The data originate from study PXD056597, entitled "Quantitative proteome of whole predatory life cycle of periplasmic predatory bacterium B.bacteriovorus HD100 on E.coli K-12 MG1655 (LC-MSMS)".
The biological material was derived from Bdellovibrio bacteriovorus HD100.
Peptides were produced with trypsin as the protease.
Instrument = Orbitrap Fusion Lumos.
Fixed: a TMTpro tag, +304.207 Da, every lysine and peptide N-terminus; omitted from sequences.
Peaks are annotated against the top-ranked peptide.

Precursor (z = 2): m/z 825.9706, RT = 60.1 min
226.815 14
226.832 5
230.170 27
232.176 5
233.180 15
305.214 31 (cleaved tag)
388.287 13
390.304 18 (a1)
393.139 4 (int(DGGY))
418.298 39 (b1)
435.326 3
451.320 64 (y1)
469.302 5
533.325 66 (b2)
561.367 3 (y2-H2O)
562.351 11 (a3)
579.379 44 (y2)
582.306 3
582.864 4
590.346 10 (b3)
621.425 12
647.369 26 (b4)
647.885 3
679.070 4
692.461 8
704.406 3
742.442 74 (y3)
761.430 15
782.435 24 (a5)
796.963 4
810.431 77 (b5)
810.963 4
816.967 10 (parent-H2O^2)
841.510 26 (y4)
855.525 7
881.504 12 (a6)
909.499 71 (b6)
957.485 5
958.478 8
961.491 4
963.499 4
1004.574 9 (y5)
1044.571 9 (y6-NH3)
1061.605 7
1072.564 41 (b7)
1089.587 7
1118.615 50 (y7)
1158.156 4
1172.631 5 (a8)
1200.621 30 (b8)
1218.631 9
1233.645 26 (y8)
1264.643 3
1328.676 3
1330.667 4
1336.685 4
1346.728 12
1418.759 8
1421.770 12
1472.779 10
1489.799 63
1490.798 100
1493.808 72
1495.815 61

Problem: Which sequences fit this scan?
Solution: LDGGYVYQK
Match confidence: high
Also possible: none close